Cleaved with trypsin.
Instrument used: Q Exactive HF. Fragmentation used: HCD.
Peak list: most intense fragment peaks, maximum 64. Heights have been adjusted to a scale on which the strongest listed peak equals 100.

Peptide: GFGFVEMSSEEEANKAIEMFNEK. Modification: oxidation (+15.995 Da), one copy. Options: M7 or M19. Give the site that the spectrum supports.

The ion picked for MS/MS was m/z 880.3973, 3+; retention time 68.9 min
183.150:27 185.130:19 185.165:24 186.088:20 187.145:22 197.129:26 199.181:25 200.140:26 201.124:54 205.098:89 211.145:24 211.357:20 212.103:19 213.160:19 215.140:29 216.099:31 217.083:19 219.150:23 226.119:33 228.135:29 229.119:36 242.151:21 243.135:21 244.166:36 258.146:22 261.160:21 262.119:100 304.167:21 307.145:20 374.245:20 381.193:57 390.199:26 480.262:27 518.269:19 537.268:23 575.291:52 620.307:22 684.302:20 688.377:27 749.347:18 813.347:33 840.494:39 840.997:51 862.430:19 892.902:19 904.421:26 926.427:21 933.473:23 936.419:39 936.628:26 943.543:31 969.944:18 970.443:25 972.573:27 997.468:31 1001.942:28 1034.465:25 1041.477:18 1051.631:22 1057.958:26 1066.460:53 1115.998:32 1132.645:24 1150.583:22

Result: site M19, GFGFVEMSSEEEANKAIEM(ox)FNEK. Localization to M19 is in line with y6+ at 813.347, y16++ at 936.419 and y8+ at 997.468; localization to M7 is not.

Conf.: 99%
Identified fragments:
b2+ 205.098
y2-H2O+ 258.146
b3+ 262.119
int(GFV) 304.167
y3+ 390.199
y4+ 537.268
y10++ 620.307
y5+ 684.302
y6-CH4SO+ 749.347
y6+ 813.347
y7-CH4SO+ 862.430
y15++ 892.902
y16-CH4SO++ 904.421
y7+ 926.427
y8-CH4SO+ 933.473
y16++ 936.419
y17-CH4SO++ 969.944
y17-CH4SO++ iso1 970.443
y8+ 997.468
y17++ 1001.942
y18-CH4SO++ 1034.465
y18-NH3++ 1057.958
y18++ 1066.460
y19++ 1115.998